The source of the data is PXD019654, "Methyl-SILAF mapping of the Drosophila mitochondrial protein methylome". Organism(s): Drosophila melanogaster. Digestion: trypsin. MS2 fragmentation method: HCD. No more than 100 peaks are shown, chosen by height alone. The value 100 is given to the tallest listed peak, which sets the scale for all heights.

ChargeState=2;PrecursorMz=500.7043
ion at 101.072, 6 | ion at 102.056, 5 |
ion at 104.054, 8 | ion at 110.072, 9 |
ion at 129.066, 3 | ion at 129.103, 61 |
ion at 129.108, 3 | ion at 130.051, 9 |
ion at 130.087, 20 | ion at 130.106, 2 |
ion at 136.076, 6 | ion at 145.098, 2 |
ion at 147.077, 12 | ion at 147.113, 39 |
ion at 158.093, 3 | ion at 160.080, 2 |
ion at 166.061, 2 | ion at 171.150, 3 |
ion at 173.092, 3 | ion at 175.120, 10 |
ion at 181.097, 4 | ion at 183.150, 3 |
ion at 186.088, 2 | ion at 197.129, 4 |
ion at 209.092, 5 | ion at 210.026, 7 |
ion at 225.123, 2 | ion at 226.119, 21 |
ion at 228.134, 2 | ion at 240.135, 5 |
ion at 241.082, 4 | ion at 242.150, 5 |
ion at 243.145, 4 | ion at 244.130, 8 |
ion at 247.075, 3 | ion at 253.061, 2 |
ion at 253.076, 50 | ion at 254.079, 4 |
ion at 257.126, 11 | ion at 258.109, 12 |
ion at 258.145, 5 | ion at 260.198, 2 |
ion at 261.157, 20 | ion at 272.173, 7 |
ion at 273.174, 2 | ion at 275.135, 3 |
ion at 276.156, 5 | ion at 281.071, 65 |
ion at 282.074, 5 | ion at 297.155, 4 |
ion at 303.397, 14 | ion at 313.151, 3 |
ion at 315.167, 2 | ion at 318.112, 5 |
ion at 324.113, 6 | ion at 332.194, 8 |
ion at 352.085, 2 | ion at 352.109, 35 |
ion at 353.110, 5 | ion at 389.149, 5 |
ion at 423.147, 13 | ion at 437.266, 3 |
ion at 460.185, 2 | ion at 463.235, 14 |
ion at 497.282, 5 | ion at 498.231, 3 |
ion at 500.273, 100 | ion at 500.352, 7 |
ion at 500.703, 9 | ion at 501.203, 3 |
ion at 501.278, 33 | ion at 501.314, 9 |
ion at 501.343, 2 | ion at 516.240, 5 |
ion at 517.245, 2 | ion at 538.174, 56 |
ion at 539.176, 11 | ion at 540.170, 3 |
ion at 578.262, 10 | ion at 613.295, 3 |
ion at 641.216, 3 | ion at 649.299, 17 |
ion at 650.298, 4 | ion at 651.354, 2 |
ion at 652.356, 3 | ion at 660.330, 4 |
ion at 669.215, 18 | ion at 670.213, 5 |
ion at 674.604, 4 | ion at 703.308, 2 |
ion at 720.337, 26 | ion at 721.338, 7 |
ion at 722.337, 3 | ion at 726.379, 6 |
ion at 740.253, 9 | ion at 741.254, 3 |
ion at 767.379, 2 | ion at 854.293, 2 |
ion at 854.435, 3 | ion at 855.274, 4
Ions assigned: y_1 +K = 147.113; y_2 +N = 261.157; y_3 +A = 332.194; y_4 +M = 463.235; y_5 +D = 578.262; y_6 +A = 649.299; y_7 +A = 720.337; b_2 +C[Pyro-carbamidomethyl]H = 281.071; b_3 +A = 352.109; b_4 +A = 423.147; b_5 +D = 538.174; b_6 +M = 669.215; b_7 +A = 740.253; b_8 +N = 854.293; y_1-H2O = 129.103; y_1-NH3 = 130.087; y_2-H2O = 243.145; y_2-NH3 = 244.130; y_3-NH3 = 315.167; y_7-NH3 = 703.308; a_2 = 253.076; a_3 = 324.113; a_6 = 641.216; p(2+) = 500.703; int(AN-CO) = 158.093; int(AN) = 186.088; int(DM) = 247.075; int(AAD) = 258.109; int(ADM) = 318.112; int(AADM) = 389.149; imm(M) = 104.054; imm(H) = 110.072; a_2+i = 254.079; b_2+i = 282.074; b_3+i = 353.110; p(2+)+i = 501.203; b_5+i = 539.176; y_6+i = 650.298; b_6+i = 670.213; y_7+i = 721.338; y_7+2i = 722.337; b_7+i = 741.254
Ranked matches: {"C[Pyro-carbamidomethyl]HAADMANK": "moderate"}
Precursor neutral mass: 999.394 Da